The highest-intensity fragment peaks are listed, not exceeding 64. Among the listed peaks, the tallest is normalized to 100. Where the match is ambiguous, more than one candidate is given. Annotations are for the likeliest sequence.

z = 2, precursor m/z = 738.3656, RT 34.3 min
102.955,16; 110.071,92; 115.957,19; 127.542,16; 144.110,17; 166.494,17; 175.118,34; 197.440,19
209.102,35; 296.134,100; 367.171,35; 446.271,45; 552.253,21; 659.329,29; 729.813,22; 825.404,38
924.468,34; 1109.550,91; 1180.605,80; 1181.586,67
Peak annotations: y1 = 175.118; y4 = 446.271; y7 = 825.404; y8 = 924.468; y10 = 1109.550; y11 = 1180.605; y12++ = 659.329; b3 = 296.134; b4 = 367.171; b6 = 552.253; HA internal = 209.102; imm(H) = 110.071
Peptide: TGHAGQVYTDTAVR (99%)
Molecular formula: C62H98N20O22 | Share of listed intensity explained: 77% | Backbone bonds with an ion: 7 of 13 | Stretches of unproven order: T1-G2, G5-Q6, Y8-D10, T11-V13

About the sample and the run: The sample: organism: bacterioplankton community (unclassified bacteria); material: seawater, 0.2-3 µm filter fraction (free-living bacteria); setting: coastal North Sea, 1 m depth, spring phytoplankton bloom; time: sampling day 7; time of day: 9 pm (late); fraction: gel slice 19. The peptides come from proteins digested with trypsin. The fragmentation method was HCD, and the measurements were made on Q Exactive.